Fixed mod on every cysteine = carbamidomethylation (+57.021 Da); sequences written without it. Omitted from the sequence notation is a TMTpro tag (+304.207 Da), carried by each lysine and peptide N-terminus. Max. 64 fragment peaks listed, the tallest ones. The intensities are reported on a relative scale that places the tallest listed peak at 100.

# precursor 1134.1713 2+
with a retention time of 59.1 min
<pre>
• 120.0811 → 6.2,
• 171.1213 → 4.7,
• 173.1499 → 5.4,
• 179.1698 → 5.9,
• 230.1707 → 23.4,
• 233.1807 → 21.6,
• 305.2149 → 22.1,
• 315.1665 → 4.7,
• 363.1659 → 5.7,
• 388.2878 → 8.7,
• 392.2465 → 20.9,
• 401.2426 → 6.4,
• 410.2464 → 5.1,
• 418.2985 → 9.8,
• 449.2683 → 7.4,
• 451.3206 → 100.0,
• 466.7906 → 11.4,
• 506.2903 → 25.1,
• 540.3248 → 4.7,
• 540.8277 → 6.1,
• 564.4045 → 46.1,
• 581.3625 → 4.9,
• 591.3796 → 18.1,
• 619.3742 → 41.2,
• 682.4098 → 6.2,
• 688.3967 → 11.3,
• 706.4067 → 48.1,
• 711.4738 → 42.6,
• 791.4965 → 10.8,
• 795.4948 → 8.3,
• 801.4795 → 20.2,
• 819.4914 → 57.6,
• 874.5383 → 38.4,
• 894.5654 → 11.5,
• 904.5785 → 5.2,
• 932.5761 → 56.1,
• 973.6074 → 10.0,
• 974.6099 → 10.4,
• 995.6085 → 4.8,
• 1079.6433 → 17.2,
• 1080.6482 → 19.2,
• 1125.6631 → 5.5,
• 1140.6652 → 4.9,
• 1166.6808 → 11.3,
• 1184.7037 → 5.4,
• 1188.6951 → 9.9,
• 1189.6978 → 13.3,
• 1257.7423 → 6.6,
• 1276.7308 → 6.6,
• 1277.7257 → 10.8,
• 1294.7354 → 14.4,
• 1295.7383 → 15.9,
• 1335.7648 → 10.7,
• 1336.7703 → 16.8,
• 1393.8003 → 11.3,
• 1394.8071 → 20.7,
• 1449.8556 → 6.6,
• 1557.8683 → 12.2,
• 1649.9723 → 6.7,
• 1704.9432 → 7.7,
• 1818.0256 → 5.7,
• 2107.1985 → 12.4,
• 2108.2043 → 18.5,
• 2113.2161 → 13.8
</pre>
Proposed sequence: SGGISLIFSQVYFIK [99%]
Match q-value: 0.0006
From protein: Protein FAN (NSMAF, Q92636)
Precursor neutral mass: 2266.328 Da
Order taken from the database: none
Peak identities: y_1 = 451.32, b_6 = 819.49, b_7 = 932.58, b_5 = 706.41, y_2 = 564.40, y_3 = 711.47, b_4 = 619.37, y_4 = 874.54, b_3 = 506.29, intact tag = 305.21, b_1 = 392.25, b_6-18 = 801.48, b_8 iso1 = 1080.65, a_4 = 591.38, b_8 = 1079.64, y_8 iso1 = 1336.77, b_10 iso1 = 1295.74, b_10 = 1294.74, y_7 iso1 = 1189.70, b_11 = 1393.80, b_5-18 = 688.40, b_9 = 1166.68, a_6 = 791.50, y_8 = 1335.76, y_5 iso1 = 974.61, y_5 = 973.61, y_7 = 1188.70, b_2 = 449.27, b_10-18 = 1276.73, imm. F = 120.08, int(FSQ) = 363.17, parent-17(2+) = 1125.66, a_7 = 904.58, int(SQV) = 315.17

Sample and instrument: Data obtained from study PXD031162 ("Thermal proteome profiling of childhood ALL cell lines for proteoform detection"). Source organism: Homo sapiens. Experimental condition: material: cells; health: childhood B cell precursor acute lymphoblastic leukemia; extract: soluble protein after heat treatment; fraction: 56. Enzymatic digestion was performed using trypsin. Spectra from Q Exactive HF, fragmentation method HCD.